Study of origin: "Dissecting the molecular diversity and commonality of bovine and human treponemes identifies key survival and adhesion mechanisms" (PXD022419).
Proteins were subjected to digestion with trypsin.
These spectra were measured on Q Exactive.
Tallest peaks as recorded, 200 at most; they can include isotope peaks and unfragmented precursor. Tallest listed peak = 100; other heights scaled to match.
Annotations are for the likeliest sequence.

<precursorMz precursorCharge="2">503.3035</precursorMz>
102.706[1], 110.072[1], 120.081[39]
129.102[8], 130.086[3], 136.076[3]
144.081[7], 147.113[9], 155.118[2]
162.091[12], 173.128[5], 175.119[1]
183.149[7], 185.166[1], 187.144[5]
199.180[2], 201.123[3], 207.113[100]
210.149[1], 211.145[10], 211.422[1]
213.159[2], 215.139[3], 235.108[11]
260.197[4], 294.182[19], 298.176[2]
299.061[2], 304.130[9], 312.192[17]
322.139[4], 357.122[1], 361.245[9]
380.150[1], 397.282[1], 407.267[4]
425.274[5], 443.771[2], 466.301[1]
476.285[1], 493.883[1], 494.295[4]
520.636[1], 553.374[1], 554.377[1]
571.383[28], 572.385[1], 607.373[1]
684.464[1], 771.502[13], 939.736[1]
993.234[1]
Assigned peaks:
147.113	y1 +K
260.197	y2 +I
361.245	y3 +T
571.383	y5 +PL
684.464	y6 +L
771.502	y7 +S
235.108	b2 +SF
322.139	b3 +S
129.102	y1-H2O
130.086	y1-NH3
553.374	y5-H2O
304.130	b3-H2O
207.113	a2
494.295	parent-H2O++
173.128	int. SL-CO
183.149	int. LP-CO
187.144	int. LT-CO
201.123	int. SL
211.145	int. LP
215.139	int. LT
294.182	int. PLT-H2O
298.176	int. SLP
312.192	int. PLT
425.274	int. LPLT
120.081	imm(F)
554.377	y5-H2O isotope
572.385	y5 isotope
Putative peptide: SFSLPLTIK [99%]
Modified residues: none | Formula: C48H80N10O13 | Theoretical neutral mass: 1004.5906 Da | Precursor mass error: +1.8 ppm | Explained intensity: 87% | Observed mass: 1004.592 Da